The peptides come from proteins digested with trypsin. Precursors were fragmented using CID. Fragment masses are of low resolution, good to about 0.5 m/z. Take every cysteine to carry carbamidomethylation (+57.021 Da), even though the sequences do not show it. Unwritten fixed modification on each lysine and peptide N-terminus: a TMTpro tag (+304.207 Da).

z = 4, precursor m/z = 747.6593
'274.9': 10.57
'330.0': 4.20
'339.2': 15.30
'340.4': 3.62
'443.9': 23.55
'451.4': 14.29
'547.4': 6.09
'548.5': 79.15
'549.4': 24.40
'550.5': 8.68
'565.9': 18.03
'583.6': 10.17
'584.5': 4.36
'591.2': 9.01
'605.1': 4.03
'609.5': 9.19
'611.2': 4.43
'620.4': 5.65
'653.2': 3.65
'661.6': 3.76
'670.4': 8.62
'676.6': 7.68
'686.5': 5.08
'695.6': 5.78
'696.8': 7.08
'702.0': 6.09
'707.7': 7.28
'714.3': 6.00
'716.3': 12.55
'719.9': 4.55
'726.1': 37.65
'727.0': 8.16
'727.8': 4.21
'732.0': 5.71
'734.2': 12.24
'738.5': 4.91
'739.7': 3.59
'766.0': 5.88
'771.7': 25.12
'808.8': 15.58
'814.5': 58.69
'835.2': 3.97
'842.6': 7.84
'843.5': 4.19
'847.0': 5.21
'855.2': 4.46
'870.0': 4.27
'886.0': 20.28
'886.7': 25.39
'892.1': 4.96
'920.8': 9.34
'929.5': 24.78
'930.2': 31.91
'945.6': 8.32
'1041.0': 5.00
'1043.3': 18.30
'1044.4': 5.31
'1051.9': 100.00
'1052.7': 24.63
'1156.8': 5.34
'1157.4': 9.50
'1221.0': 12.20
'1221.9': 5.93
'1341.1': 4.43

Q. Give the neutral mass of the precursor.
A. 2986.608 Da, calculated as (m/z − 1.00728) × 4.

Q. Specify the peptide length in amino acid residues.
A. 18 residues in total.

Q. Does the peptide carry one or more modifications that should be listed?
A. No, none.

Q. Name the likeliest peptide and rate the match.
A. ENPYGEDDNKSPFPLQPK
P(correct): 99%

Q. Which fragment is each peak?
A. 451.4 -> y1; 676.6 -> y3; 886.7 -> y5; 443.9 -> y5^2+; 565.9 -> y7^2+; 609.5 -> y8^2+; 814.5 -> y16^3+; 886.0 -> b10^2+; 929.5 -> b11^2+; 1051.9 -> b13^2+; 1156.8 -> b15^2+; 920.8 -> b11-H2O^2+; 274.9 -> y2^2+ or b2^2+; 548.5 -> y2 or b2; 1221.0 -> y16^2+ or b16^2+

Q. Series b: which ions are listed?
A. b10, b11, b13 and b15.